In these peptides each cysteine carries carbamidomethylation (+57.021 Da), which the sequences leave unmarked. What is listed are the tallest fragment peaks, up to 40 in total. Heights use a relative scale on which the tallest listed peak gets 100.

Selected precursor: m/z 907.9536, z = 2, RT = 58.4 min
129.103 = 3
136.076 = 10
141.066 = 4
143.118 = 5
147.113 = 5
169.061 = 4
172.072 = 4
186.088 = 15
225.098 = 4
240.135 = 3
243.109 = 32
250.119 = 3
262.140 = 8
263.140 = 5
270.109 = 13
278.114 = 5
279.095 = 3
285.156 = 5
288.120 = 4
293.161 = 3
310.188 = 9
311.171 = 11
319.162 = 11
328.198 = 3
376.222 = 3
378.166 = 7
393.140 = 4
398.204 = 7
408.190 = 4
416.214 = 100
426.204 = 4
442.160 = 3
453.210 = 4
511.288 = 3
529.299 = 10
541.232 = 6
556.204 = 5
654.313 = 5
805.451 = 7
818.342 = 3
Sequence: ANGINYDYVYLIPGDK
Estimated confidence: 99%
PTMs: none; Elemental formula: C84H123N19O26; Precursor mass error: +2.2 ppm; Explained intensity: 83%; Bond coverage: 8 of 15; Order not shown by the fragments: A1-N2, I4-V9, Y10-L11
Fragment ions: y1-H2O 129.103, imm(Y) 136.076, y1 147.113, b2-NH3 169.061, NG internal 172.072, b2 186.088, b3-H2O 225.098, b3 243.109, NY-CO internal 250.119, y2 262.140, YV internal 263.140, PGD internal 270.109, NY internal 278.114, NGI internal 285.156, y3 319.162, VYL internal 376.222, DYV internal 378.166, NYD internal 393.140, y4-H2O 398.204, y4 416.214, YVY internal 426.204, YDY internal 442.160, b5-NH3 453.210, y5-H2O 511.288, y5 529.299, YDYV internal 541.232, NYDY internal 556.204, y7 805.451

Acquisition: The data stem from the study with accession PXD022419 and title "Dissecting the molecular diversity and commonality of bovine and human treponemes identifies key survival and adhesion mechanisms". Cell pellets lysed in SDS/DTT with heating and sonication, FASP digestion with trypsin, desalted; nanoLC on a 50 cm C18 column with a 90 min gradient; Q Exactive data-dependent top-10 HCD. Recorded for this sample: organism: Treponema pedis; material: cell pellet. Proteolysis was carried out with trypsin. Instrument of acquisition: Q Exactive.